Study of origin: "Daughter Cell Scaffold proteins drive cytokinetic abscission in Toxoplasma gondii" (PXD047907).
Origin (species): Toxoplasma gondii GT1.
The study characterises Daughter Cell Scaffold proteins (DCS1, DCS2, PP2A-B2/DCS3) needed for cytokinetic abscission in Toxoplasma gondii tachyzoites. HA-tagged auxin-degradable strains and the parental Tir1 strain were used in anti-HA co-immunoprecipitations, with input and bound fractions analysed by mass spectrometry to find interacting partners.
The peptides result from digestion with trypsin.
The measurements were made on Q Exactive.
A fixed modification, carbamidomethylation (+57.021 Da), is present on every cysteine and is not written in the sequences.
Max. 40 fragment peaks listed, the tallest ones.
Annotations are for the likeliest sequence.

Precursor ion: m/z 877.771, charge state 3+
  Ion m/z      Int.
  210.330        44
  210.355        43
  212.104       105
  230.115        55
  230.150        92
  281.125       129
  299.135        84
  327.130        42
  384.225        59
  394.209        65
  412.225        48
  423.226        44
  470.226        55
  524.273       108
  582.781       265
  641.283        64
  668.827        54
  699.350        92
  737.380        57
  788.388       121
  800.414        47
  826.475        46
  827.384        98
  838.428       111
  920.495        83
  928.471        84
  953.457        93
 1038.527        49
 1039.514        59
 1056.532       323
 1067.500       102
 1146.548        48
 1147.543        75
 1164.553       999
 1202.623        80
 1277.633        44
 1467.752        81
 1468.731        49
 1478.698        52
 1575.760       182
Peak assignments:
- y3 +FEK, 423.226
- y4 +T, 524.273
- y6 +NV, 737.380
- y7 +T, 838.428
- y8 +D, 953.457
- y9 +N, 1067.500
- y10 +P, 1164.553
- y10++, 582.781
- y11 +L, 1277.633
- y14 +GGS, 1478.698
- y15 +P, 1575.760
- y15++, 788.388
- b2 +TK, 230.150
- b8, 800.414
- b9 +Q, 928.471
- b10 +Q, 1056.532
- b15, 1467.752
- y10-H2O, 1146.548
- y10-NH3, 1147.543
- b10-H2O, 1038.527
- b10-NH3, 1039.514
- b14-H2O++, 668.827
- int PN, 212.104
- int TQ, 230.115
- int PGGS, 299.135
- int PND, 327.130
- int PTAAE, 470.226
Interpretation: TKPTAAETQQPGGSLPNDTNVTFEK 0.99
From protein: Uncharacterized protein (TGGT1_313270, S7USI3); Organism: Toxoplasma gondii; Precursor neutral mass: 2630.291 Da